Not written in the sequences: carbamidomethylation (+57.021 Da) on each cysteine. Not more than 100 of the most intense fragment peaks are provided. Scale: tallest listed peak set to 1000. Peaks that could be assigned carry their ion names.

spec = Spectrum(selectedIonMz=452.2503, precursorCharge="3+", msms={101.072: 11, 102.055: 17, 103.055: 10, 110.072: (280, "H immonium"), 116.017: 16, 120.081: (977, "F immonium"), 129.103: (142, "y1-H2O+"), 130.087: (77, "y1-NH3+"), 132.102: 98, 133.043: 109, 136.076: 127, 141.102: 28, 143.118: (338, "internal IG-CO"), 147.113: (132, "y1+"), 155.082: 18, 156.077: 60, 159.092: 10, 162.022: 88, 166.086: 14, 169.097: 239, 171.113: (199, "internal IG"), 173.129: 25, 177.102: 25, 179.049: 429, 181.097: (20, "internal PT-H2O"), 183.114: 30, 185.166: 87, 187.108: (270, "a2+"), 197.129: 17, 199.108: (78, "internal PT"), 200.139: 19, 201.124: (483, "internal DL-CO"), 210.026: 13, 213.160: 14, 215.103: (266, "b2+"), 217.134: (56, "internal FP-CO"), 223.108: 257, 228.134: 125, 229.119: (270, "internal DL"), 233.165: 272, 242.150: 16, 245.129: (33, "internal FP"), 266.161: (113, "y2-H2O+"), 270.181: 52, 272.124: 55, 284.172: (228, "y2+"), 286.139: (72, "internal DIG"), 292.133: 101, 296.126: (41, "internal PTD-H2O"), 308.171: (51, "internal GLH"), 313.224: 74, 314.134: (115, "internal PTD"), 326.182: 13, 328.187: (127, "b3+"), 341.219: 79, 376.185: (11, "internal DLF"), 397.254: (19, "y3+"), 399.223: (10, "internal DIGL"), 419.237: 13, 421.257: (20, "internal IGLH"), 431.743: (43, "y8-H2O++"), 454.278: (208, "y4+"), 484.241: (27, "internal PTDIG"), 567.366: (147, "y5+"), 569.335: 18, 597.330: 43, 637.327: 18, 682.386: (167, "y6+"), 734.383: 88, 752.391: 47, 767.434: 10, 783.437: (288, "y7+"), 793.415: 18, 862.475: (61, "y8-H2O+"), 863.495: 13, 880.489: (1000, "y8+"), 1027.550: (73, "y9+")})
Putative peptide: VDLFPTDIGLHK
Certainty: confident
Modifications: none
Intensity explained: 70%
Bonds covered: 10 of 11
From protein: Protein-glutamine gamma-glutamyltransferase 2 (Tgm2, P21981)
Location: 651-662
Organism: Mus musculus
Stretches of unproven order: V1-D2

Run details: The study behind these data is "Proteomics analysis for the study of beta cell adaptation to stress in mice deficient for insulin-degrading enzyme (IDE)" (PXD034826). Taxonomy: Mus musculus. Recorded for this sample: strain: NOD; material: pancreatic islets. Cleavage enzyme: trypsin. For these measurements the instrument was timsTOF. Charge deconvolution was applied to those fragments whose charge was readable.